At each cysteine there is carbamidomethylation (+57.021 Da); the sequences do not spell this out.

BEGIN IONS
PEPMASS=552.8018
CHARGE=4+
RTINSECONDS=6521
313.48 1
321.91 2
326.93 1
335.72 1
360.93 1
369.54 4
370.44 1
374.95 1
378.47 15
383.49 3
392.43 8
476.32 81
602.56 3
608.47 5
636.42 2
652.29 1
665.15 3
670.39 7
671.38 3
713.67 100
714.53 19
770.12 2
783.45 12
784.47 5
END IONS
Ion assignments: y(10)^2+ at 608.47; y(11)^2+ at 665.15; y(12)^2+ at 713.67; y(12)^3+ at 476.32; b(6) at 670.39; b(7) at 783.45; b(7)^2+ at 392.43; b(6) isotope at 671.38; b(7) isotope at 784.47
Best candidate: FGHQSLIPLLNAQDELREK - 0.30; else FGHQSIIPLLNAQDELREK - 0.30; else something unlisted - 0.40
Leucine and isoleucine cannot be told apart here.

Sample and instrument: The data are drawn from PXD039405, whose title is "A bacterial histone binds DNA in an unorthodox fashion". Recorded for this sample: organism: Bdellovibrio bacteriovorus; material: cells; extract: sucrose gradient top fraction (soluble cytosolic proteins); method: LTQ Orbitrap Velos, CID, 120 min stepped gradient. Protein cleavage by trypsin. Spectra were acquired by CID fragmentation. Fragment masses are of low resolution, good to about 0.5 m/z.